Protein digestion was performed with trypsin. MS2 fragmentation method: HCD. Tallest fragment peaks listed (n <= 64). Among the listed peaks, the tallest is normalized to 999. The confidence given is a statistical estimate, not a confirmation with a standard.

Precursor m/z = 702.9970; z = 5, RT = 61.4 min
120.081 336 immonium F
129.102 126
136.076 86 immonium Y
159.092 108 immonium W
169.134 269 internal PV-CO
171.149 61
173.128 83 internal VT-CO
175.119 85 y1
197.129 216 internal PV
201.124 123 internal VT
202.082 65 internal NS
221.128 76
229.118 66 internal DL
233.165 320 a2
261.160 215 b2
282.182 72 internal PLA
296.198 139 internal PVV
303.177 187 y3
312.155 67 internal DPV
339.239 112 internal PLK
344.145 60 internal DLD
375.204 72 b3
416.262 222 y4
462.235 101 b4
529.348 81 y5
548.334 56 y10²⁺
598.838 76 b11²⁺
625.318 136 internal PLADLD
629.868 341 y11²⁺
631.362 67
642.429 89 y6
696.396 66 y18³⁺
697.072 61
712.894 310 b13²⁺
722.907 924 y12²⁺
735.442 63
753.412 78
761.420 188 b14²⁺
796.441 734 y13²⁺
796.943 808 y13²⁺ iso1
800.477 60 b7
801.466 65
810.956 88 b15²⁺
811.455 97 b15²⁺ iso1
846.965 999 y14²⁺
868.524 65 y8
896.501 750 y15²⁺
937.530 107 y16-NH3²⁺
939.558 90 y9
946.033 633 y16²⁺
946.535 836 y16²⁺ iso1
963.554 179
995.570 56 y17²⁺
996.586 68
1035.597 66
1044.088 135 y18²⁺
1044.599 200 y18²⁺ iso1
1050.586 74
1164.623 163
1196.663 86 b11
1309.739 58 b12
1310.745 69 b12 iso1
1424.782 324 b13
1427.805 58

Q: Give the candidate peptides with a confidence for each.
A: LFNSPLKPLADLDPVVVTFWYRAPELLLGAR (confidence 0.99)